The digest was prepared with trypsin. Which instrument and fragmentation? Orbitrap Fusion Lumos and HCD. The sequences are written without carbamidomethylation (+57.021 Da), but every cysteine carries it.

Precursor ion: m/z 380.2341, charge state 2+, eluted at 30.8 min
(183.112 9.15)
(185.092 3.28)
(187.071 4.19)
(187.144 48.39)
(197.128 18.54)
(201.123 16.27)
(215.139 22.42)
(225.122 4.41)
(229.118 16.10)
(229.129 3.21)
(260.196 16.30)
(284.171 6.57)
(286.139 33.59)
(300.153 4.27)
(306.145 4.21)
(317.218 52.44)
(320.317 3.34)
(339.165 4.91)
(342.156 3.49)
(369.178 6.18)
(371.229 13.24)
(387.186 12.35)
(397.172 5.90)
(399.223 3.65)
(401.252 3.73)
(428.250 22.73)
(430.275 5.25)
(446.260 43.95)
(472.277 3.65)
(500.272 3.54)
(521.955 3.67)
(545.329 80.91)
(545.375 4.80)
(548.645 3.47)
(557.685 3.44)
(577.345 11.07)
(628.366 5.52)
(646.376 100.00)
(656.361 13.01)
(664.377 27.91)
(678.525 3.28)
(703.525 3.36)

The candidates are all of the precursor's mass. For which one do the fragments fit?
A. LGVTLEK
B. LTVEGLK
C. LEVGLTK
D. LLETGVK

B (LTVEGLK). The number of matched b and y ions is 2 for A, 7 for B, 2 for C and 1 for D.

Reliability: near certain
Marked peaks: 260.20 -> y2 +LK, 317.22 -> y3 +G, 446.26 -> y4 +E, 545.33 -> y5 +V, 646.38 -> y6 +T, 215.14 -> b2 +LT, 500.27 -> b5 +VEG, 428.25 -> y4-18, 628.37 -> y6-18, 197.13 -> b2-18, 187.14 -> a2, 472.28 -> a5, 371.23 -> precursor-18(2+), 183.11 -> int. TV-18, 187.07 -> int. EG, 201.12 -> int. TV, 229.12 -> int. VE, 286.14 -> int. VEG, 300.15 -> int. EGL, 387.19 -> int. TVEG, 399.22 -> int. VEGL